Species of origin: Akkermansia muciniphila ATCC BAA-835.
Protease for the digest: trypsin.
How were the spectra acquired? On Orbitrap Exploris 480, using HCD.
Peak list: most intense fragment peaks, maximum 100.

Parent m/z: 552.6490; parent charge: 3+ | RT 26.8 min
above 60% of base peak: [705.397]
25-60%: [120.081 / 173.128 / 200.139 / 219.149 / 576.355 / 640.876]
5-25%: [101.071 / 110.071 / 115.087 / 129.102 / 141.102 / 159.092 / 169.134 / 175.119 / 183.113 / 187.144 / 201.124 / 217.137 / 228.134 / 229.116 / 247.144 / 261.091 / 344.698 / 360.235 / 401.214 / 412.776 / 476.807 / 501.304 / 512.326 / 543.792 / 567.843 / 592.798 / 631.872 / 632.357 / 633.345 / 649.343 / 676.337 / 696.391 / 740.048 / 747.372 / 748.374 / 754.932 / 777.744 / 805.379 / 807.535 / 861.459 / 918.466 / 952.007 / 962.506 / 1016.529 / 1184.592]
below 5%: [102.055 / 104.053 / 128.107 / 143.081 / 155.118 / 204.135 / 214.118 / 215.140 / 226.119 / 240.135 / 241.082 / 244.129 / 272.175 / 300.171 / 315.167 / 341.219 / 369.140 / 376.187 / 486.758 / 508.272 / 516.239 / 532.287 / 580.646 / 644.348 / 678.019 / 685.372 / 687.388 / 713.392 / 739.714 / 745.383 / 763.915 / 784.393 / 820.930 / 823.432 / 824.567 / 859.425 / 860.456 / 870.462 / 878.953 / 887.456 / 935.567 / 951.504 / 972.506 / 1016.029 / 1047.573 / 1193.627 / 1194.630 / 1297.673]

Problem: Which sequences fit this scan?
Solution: {"FVEEQAGAPILLGRR": "99%"}

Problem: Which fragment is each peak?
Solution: imm. Q (101.071), imm. E (102.055), imm. F (120.081), y1 (175.119), internal-VE-CO (201.124), a2 (219.149), internal-GAP (226.119), internal-VE (229.116), b2 (247.144), b3 (376.187), y7(2+) (412.776), y9(2+) (476.807), y10(2+) (512.326), y11-NH3(2+) (567.843), y11(2+) (576.355), y12-H2O(2+) (631.872), y12-NH3(2+) (632.357), y12(2+) (640.876), y13-H2O(2+) (696.391), y13(2+) (705.397), y14(2+) (754.932)
Probably mixed in: AATLDMPSLGK (2+, m/z 552.29): b2 (143.081), y2 (204.135), b3 (244.129), y5 (501.304), y7 (747.372), y8 (860.456)